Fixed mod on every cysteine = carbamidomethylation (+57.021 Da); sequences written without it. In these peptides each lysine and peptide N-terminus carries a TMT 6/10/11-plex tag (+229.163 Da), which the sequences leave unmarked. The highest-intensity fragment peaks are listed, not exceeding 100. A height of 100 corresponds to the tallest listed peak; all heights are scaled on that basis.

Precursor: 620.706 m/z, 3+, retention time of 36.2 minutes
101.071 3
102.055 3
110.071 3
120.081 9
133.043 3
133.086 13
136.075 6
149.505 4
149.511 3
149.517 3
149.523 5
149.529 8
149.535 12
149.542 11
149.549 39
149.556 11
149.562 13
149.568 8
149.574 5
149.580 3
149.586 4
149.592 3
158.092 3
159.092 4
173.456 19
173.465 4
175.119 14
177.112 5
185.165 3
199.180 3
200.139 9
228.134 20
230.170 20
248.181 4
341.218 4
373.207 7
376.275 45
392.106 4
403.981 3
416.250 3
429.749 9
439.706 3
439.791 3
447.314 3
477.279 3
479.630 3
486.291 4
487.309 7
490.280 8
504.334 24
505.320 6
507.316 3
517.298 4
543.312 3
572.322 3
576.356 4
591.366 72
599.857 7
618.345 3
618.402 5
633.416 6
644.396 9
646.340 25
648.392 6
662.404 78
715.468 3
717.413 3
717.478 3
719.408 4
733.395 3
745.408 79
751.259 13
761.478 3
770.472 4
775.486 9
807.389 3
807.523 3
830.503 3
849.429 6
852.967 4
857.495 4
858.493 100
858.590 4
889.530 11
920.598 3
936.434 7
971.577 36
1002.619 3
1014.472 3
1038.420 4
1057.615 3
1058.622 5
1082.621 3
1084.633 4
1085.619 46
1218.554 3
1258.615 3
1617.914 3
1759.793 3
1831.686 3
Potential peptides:
#1 WTEVLLNIASQK (near certain)
Elemental formula: C80[13C]8H144N18[15N]2O23; Calculated monoisotopic mass: 1859.0922 Da; Matched intensity: 60%; Cleavages seen: 11 of 11; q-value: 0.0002; Protein: Probable E3 ubiquitin-protein ligase HERC1 (HERC1, Q15751); Protein positions: 1929-1940
Peak identities:
* 858.493 = b(5)
* 745.408 = b(4)
* 662.404 = y(4)
* 591.366 = y(3)
* 1085.619 = b(7)
* 376.275 = y(1)
* 971.577 = b(6)
* 646.340 = b(3)
* 504.334 = y(2)
* 230.170 = tag ion
* 228.134 = int. LN
* 889.530 = y(6)
* 644.396 = y(4)-H2O
* 200.139 = int. LN-CO
* 775.486 = y(5)
* 487.309 = y(2)-NH3
* 341.218 = int. LLN
* 159.092 = imm(W)
* 517.298 = b(2)
* 717.413 = a(4)
* 618.345 = a(3)
* 102.055 = imm(E)
* 101.071 = imm(Q)
* 416.250 = b(1)
* 830.503 = a(5)
* 1002.619 = y(7)

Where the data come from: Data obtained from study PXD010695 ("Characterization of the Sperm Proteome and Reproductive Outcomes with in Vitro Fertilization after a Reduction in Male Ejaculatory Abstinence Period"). The biological source of the sample is Homo sapiens. Recorded for this sample: material: sperm from semen; clinical group: normal. Protease for the digest: trypsin. Fragment spectra were generated by HCD and measured on Orbitrap Fusion.